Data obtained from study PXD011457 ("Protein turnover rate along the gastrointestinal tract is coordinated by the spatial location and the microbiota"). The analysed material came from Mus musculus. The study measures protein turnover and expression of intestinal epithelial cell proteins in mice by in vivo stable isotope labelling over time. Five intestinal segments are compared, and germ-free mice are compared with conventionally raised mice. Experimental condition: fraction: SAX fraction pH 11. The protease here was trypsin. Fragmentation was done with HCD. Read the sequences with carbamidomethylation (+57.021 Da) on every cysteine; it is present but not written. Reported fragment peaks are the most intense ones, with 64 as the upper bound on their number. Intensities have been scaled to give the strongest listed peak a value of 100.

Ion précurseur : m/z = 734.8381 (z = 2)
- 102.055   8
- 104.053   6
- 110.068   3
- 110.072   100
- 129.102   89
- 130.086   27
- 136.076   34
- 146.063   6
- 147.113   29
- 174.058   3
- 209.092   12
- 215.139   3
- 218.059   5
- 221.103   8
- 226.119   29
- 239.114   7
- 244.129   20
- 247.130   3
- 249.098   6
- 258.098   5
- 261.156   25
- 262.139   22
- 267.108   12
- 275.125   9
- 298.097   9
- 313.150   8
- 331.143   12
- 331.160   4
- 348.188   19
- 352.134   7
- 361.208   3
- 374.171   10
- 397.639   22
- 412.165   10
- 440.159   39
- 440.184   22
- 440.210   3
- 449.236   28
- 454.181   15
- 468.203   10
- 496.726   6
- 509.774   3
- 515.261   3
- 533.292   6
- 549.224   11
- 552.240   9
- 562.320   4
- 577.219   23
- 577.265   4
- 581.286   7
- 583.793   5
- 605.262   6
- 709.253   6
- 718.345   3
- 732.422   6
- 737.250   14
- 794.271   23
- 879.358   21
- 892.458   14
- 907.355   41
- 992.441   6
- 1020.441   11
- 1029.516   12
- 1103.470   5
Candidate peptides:
  (+42.01)-MEHHCGLITSNK (firm)
Modified residues: acetylation on the N-terminus
Intensity explained: 79%
Backbone bonds with an ion: 11 of 11
Protein match: von Willebrand factor A domain-containing protein 5A (Vwa5a, Q99KC8)
Protein positions: 1-12
Observed mass: 1467.662 Da
Residues the ladder does not order: none
Annotation:
- immonium E, 102.055
- immonium M, 104.053
- immonium H, 110.072
- y1-H2O, 129.102
- y1-NH3, 130.086
- a1, 146.063
- y1, 147.113
- b1, 174.058
- internal IT, 215.139
- internal CG, 218.059
- internal EH-CO, 239.114
- y2-NH3, 244.129
- internal HH-CO, 247.130
- internal EH-H2O, 249.098
- y2, 261.156
- internal EH, 267.108
- internal HH, 275.125
- internal HC, 298.097
- internal CGL, 331.143
- y3-NH3, 331.160
- y3, 348.188
- b6^2, 397.639
- a3, 412.165
- b3, 440.159
- y4, 449.236
- b7^2, 454.181
- internal HCGL, 468.203
- y9^2, 515.261
- a4, 549.224
- b9-H2O^2, 552.240
- y5, 562.320
- b4, 577.219
- y10^2, 583.793
- a5, 709.253
- y7, 732.422
- b5, 737.250
- b6, 794.271
- a7, 879.358
- y8, 892.458
- b7, 907.355
- a8, 992.441
- b8, 1020.441
- y9, 1029.516
- b9-H2O, 1103.470